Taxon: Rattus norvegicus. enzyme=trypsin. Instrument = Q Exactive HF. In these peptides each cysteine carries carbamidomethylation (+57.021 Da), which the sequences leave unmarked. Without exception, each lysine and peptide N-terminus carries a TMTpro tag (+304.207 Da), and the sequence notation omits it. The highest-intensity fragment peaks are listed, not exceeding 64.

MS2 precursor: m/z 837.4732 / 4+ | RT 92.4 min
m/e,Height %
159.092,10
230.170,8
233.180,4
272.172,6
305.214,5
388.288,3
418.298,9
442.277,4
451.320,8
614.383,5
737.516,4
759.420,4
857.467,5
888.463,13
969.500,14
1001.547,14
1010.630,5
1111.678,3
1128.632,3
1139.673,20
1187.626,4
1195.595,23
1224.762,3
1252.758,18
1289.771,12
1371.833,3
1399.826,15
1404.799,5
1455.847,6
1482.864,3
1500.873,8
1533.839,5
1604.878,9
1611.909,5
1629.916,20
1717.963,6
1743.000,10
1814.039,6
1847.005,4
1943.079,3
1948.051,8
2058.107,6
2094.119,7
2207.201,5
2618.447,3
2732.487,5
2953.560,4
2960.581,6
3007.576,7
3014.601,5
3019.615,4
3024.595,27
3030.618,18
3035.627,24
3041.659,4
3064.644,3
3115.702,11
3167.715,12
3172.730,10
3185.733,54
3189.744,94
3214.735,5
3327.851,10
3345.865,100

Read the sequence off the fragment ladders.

Precursor m/z 837.4732 at 4+ works out to 3345.864 Da neutral mass.

Reading the y ions from the C-terminus, with water plus a proton (19.018) as the start:
y1 451.320: +432.302 = K(+304.21)
y2 614.383: +163.063 = Y
y4 857.467: +243.084 = maybe D + Q, or E + N, or G + W; order not shown
y5 1289.771: +432.304 = K(+304.21)
y6 1404.799: +115.028 = D
y7 1533.839: +129.040 = E
y8 1604.878: +71.039 = A
y9 1717.963: +113.085 = L/I
y10 1847.005: +129.042 = E
y11 1948.051: +101.046 = T
Step from the last y ion to MH+: 1398.82 = an open gap

Series: b; read from: N-terminus; start: a proton (1.007):
b1 737.516: +736.509 = K(+304.21) with the terminal +304.21
b3 1010.630: +273.114 = maybe C(+57.02) + L/I, or S + W; order not shown
b4 1139.673: +129.043 = E
b5 1252.758: +113.085 = L/I
b6 1399.826: +147.068 = F
b7 1500.873: +101.047 = T
b8 1629.916: +129.043 = E
b9 1743.000: +113.084 = L/I
b10 1814.039: +71.039 = A
b11 1943.079: +129.040 = E
b12 2058.107: +115.028 = D

So far the sequence reads K[gap 273.114]ELFTELAEDK[gap 243.084]YK, with masses in place of the unread parts. L = Leu or Ile.

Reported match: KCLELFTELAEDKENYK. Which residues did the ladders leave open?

273.114: C[+57.0215]L, 273.115 by calculation
243.084: EN, 243.086 by calculation
Calculated mass 3345.864 Da; observed 3345.864 Da.

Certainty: 0.99
Fragment matches: 1139.67 b4; 1629.92 b8; 1252.76 b5; 1399.83 b6; 1289.77 y5; 1743.00 b9; 1604.88 y8; 1500.87 b7; 451.32 y1; 1948.05 y11; 1814.04 b10; 1717.96 y9; 2058.11 b12; 305.21 cleaved tag; 1533.84 y7; 1611.91 b8-H2O; 1010.63 b3; 857.47 y4; 1404.80 y6; 614.38 y2; 1847.01 y10; 737.52 b1; 1371.83 a6; 1943.08 b11; 1482.86 b7-H2O; 1224.76 a5; 1111.68 a4